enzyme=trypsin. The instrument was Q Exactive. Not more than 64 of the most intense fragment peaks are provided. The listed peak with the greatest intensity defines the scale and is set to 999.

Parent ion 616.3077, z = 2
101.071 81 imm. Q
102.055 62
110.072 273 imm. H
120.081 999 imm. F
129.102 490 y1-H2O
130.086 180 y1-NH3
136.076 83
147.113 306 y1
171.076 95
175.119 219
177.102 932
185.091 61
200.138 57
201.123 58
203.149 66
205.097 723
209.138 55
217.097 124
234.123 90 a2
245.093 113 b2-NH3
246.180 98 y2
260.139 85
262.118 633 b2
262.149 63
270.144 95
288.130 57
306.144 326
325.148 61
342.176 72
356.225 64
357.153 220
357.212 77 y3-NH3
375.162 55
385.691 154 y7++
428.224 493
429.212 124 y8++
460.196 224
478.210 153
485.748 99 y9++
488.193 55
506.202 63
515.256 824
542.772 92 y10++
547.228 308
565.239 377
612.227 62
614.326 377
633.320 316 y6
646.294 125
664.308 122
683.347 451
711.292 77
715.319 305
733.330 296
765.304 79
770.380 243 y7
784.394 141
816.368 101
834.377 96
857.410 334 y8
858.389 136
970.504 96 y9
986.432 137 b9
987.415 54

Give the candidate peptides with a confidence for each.
FNLSHGSDQVK
Match confidence: 0.99